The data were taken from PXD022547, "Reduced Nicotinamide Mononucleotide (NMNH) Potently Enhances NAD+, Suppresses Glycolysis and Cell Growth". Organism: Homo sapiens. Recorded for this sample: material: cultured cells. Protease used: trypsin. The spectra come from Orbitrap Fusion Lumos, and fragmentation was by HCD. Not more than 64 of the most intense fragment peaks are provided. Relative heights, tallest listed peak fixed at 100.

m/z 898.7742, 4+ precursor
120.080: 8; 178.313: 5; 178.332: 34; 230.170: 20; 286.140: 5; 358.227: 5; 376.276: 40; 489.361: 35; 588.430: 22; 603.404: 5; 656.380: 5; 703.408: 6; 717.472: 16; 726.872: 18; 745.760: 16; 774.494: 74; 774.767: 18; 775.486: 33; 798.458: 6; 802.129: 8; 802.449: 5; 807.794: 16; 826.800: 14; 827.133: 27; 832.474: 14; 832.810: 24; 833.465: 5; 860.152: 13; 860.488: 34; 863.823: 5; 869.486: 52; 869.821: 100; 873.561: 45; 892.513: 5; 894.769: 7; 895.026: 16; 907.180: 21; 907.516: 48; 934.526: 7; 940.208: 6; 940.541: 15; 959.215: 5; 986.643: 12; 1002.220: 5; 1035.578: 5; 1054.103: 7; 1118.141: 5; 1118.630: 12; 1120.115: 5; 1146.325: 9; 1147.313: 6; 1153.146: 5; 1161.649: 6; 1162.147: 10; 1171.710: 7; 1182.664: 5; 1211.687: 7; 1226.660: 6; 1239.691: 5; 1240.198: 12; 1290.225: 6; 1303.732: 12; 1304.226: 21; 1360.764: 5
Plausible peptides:
#1 [TMT6plex]-QYEK[TMT6plex]SENDLK[TMT6plex]ALQSVGQIVGEVLK[TMT6plex] (almost certain)
PTMs: a TMT 6/10/11-plex tag on the N-terminus, a TMT 6/10/11-plex tag on K4, a TMT 6/10/11-plex tag on K10 and a TMT 6/10/11-plex tag on K24
Molecular formula: C149[13C]16H275N35[15N]4O48
Calculated mass: 3591.0695 Da
Precursor error: -0.5 ppm
Bond coverage: 14 of 23
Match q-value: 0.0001
Source protein: 26S proteasome regulatory subunit 10B (PSMC6, P62333)
Position in protein: 39-62
Observed mass: 3591.068 Da
Fragment annotation:
y1: 376.276
y2: 489.361
y3: 588.430
y4: 717.472
y5: 774.494
y6: 873.561
y7: 986.643
y9: 1171.710
b1: 358.227
b8^2: 726.872
b12^2: 1054.103
b13^2: 1118.141
b13^3: 745.760
b14^2: 1161.649
b14^3: 774.767
b15^3: 807.794
b16^2: 1239.691
b16^3: 826.800
b17^2: 1303.732
b17^3: 869.486
b18^3: 907.180
b19^3: 940.208
b20^3: 959.215
b21^3: 1002.220
b14-NH3^2: 1153.146
internal VGE: 286.140
intact tag: 230.170
b16^3 isotope: 827.133
b17^3 isotope: 869.821
b18^3 isotope: 907.516
b19^3 isotope: 940.541
b14^2 isotope: 1162.147
b16^2 isotope: 1240.198
b17^2 isotope: 1304.226